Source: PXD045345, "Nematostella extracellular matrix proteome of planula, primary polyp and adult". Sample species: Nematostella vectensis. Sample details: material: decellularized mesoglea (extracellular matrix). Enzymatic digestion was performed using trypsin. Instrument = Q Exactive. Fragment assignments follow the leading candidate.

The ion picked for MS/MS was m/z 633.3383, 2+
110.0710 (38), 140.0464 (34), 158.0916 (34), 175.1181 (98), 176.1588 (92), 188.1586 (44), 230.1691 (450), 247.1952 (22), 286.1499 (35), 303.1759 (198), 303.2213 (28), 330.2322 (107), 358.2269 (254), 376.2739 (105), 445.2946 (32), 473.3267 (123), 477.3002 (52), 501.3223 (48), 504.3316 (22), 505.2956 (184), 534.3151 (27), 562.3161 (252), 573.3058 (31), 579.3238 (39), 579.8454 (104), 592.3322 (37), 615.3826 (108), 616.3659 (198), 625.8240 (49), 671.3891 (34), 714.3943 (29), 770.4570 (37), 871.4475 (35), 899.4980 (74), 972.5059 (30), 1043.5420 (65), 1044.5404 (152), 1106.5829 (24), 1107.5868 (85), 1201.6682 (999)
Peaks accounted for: 158.0916 -> y1-NH3, 175.1181 -> y1, 230.1691 -> cleaved tag, 286.1499 -> y2-NH3, 303.1759 -> y2, 303.2213 -> a1, 473.3267 -> a3, 501.3223 -> b3, 671.3891 -> b5-CH4SO, 770.4570 -> b6-CH4SO, 899.4980 -> b7-CH4SO
Candidates, best first:
- [TMT6plex]-TGIM[Oxidation]SVEQR (confidence 0.90)
Chemical formula: C49[13C]4H93N14[15N]O18S
Precursor error: -2.2 ppm
Explained intensity: 26%
Protein: Peptidase S1 domain-containing protein (NEMVEDRAFT_v1g93430, A7RU68)
Location: 78-86
Taxon: Nematostella vectensis
Measured neutral mass: 1264.662 Da